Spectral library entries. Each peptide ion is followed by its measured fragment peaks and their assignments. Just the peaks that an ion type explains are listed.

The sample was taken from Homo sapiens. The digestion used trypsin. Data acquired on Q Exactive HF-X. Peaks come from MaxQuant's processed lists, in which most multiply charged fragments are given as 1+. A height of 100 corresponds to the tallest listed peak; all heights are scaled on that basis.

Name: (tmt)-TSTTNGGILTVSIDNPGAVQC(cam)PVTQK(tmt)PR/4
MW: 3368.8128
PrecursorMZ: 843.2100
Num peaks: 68
101.071 3 immonium Q
155.082 6 int PG
169.134 3 int PV-CO
173.129 17 int TV-CO
175.119 7 y(1)+
187.108 3 int VS
187.145 3 int LT-CO
197.129 9 int PV
201.124 10 int TV
212.104 4 int NP
215.140 7 int LT
226.119 16 int PGA
228.135 4 int VQ
230.078 4 int DN
230.171 22 cleaved tag
269.125 3 int NPG
270.146 6 int TVS-H2O
272.173 11 y(2)+
288.156 4 int TVS
289.097 2 int QC(cam)
316.151 5 int SID
325.188 8 int PGAV
331.219 4 b(1)+
340.164 4 int NPGA
384.152 3 int DNPG
418.251 3 b(2)+
430.193 2 int SIDN
453.247 4 int PGAVQ
501.288 2 b(3)-H2O+
519.299 6 b(3)+
602.335 3 b(4)-H2O+
620.347 7 b(4)+
629.431 3 y(3)+
716.379 3 b(5)-H2O+
734.391 9 b(5)+
757.490 2 y(4)+
774.383 3 b(6)-NH3+
791.412 20 b(6)+
820.439 5 a(7)+
831.405 13 b(7)-NH3+
848.434 100 b(7)+
858.539 7 y(5)+
933.523 16 a(8)+
943.499 3 b(8)-H2O+
944.490 2 b(8)-NH3+
961.518 55 b(8)+
1037.634 4 y(7)-NH3+
1054.660 38 y(7)+
1074.603 13 b(9)+
1157.639 15 b(10)-H2O+
1175.650 11 b(10)+
1197.668 3 y(8)-NH3+
1214.691 26 y(8)+
1256.706 2 b(11)-H2O+
1325.726 11 y(9)-NH3+
1342.748 32 y(9)+
1441.818 21 y(10)+
1512.853 13 y(11)+
1569.878 15 y(12)+
1649.908 7 y(13)-NH3+
1666.931 73 y(13)+
1763.951 4 y(14)-NH3+
1780.974 14 y(14)+
1878.979 3 y(15)-NH3+
1896.002 11 y(15)+
2009.085 4 y(16)+
2079.096 4 y(17)-NH3+
2096.118 10 y(17)+
Conf.: 0.99

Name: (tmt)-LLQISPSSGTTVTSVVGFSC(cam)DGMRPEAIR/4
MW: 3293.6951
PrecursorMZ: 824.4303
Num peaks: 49
101.071 8 immonium Q
120.081 29 immonium F
133.043 12 immonium C(cam)
157.098 10 int VG
158.093 5 y(1)-NH3+
159.113 5 int SV-CO
167.082 8 int SP-H2O
171.077 4 int TS-H2O
173.129 8 int IS-CO
175.119 37 y(1)+
183.113 5 int IS-H2O
185.093 19 int SP
187.108 5 int SV
189.087 4 int TS
201.124 10 int IS
230.171 100 cleaved tag
242.151 5 int LQ
270.146 11 int VTS-H2O
288.156 5 int VTS
315.260 6 a(1)+
329.146 6 int PSSG
343.255 19 b(1)+
359.241 14 y(3)+
456.339 26 b(2)+
556.403 6 a(3)+
584.398 73 b(3)+
585.337 14 y(5)+
669.488 6 a(4)+
697.483 39 b(4)+
766.504 15 b(5)-H2O+
784.515 69 b(5)+
912.473 7 y(8)-NH3+
929.500 68 y(8)+
968.601 8 b(7)+
1112.655 5 b(9)+
1274.564 4 y(11)-NH3+
1291.591 5 y(11)+
1438.661 6 y(12)+
1478.652 6 y(13)-NH3+
1495.682 33 y(13)+
1594.751 34 y(14)+
1693.818 12 y(15)+
1780.852 20 y(16)+
1881.900 40 y(17)+
1980.965 13 y(18)+
2082.015 8 y(19)+
2183.057 4 y(20)+
2240.087 6 y(21)+
2511.202 9 y(24)+
Conf.: 0.99

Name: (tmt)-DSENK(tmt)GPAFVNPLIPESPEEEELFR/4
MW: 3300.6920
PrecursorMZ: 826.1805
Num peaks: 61
102.055 2 immonium E
120.081 18 immonium F
157.098 1 int SP-CO
158.093 1 y(1)-NH3+
167.082 2 int SP-H2O
169.098 2 int PA
175.120 10 y(1)+
183.150 9 int PL-CO
185.093 2 int SP
199.108 10 int PE-CO
211.145 6 int PL
212.104 3 int NP
214.119 2 int VN
219.150 2 int FV-CO
226.119 2 int GPA
227.103 14 int PE
230.171 11 cleaved tag
244.094 1 int EN
247.145 1 int FV
296.125 2 int PES-H2O
305.163 1 y(2)-NH3+
314.136 8 int PES
322.189 2 y(2)+
325.188 2 int NPL
356.148 3 int PEE
361.188 2 int FVN
435.273 4 y(3)+
485.190 2 int PEEE
561.274 2 b(3)+
564.316 3 y(4)+
614.233 2 int PEEEE
693.360 4 y(5)+
822.402 5 y(6)+
951.445 2 y(7)+
1004.581 1 a(5)+
1014.565 1 b(5)-H2O+
1032.576 13 b(5)+
1048.499 14 y(8)+
1071.585 2 b(6)-H2O+
1089.598 16 b(6)+
1117.520 1 y(9)-H2O+
1135.531 12 y(9)+
1186.651 6 b(7)+
1229.693 7 a(8)+
1239.670 2 b(8)-H2O+
1257.688 47 b(8)+
1264.573 3 y(10)+
1343.610 3 y(11)-H2O+
1361.626 38 y(11)+
1376.762 14 a(9)+
1404.758 52 b(9)+
1474.712 3 y(12)+
1475.831 5 a(10)+
1503.827 29 b(10)+
1589.875 7 a(11)+
1600.853 4 b(11)-NH3+
1617.870 100 b(11)+
1714.923 15 b(12)+
1800.014 3 a(13)+
1810.983 1 b(13)-NH3+
1828.008 6 b(13)+
Conf.: 0.99

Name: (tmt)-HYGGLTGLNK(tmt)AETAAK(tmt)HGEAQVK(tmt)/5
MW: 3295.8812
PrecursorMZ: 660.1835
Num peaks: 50
101.071 5 immonium Q
102.055 9 immonium E
110.072 22 immonium H
136.076 26 immonium Y
230.171 100 cleaved tag
339.235 5 a(1)+
367.230 37 b(1)+
376.277 63 y(1)+
472.310 13 int NK(tmt)
475.346 34 y(2)+
530.294 13 b(2)+
585.394 6 y(3)-H2O+
586.377 5 y(3)-NH3+
587.316 20 b(3)+
603.405 12 y(3)+
644.337 96 b(4)+
674.442 18 y(4)+
729.427 50 a(5)+
757.421 14 b(5)+
799.485 6 y(11)++
840.459 26 b(6)-H2O+
858.470 11 b(6)+
860.506 18 y(6)+
897.484 16 b(7)-H2O+
915.492 37 b(7)+
997.566 15 y(7)+
1354.826 11 y(8)+
1425.861 19 y(9)+
1465.851 6 y(22)++
1496.901 12 y(10)+
1499.880 12 b(10)+
1579.932 6 y(11)-H2O+
1699.959 10 b(12)+
1726.992 12 y(12)+
1798.033 14 y(13)+
2155.287 12 y(14)+
2252.310 7 y(15)-NH3+
2269.331 34 y(15)+
2283.316 11 b(16)-NH3+
2300.345 23 b(16)+
2382.416 11 y(16)+
2422.419 5 y(17)-NH3+
2439.440 48 y(17)+
2494.427 11 b(18)+
2523.474 10 y(18)-NH3+
2540.486 44 y(18)+
2595.472 6 a(19)+
2623.466 22 b(19)+
2694.504 12 b(20)+
2822.563 7 b(21)+
Conf.: 0.99

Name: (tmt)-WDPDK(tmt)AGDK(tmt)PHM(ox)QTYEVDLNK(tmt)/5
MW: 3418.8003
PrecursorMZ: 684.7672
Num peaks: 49
101.071 3 immonium Q
102.055 4 immonium E
110.071 13 immonium H
136.076 17 immonium Y
201.124 21 int EV-CO
207.125 4 int PH-CO
215.103 3 int VD
229.119 4 int EV
230.171 90 cleaved tag
235.119 4 int PH
237.124 4 int TY-CO
265.119 5 int TY
293.114 5 int YE
376.277 56 y(1)+
416.250 6 b(1)+
455.319 6 int K(tmt)P
473.293 15 y(2)-NH3+
490.320 100 y(2)+
531.278 82 b(2)+
550.813 4 b(5)++
603.404 37 y(3)+
701.402 3 y(4)-NH3+
718.432 42 y(4)+
743.358 17 b(4)+
813.432 7 int PDK(tmt)AGD
817.502 8 y(5)+
946.545 6 y(6)+
1343.703 44 b(8)+
1700.962 70 b(9)+
1798.017 7 b(10)+
1907.080 43 a(11)+
1935.074 89 b(11)+
2018.106 27 b(12)-CH4SO+
2082.110 24 b(12)+
2146.170 33 b(13)-CH4SO+
2182.175 10 a(13)+
2210.170 28 b(13)+
2247.219 15 b(14)-CH4SO+
2283.219 7 a(14)+
2293.205 52 b(14)-H2O+
2311.213 14 b(14)+
2410.281 7 b(15)-CH4SO+
2446.289 12 a(15)+
2474.284 6 b(15)+
2539.324 25 b(16)-CH4SO+
2575.329 4 a(16)+
2603.321 22 b(16)+
2753.421 19 b(18)-CH4SO+
2817.414 9 b(18)+
Conf.: 0.99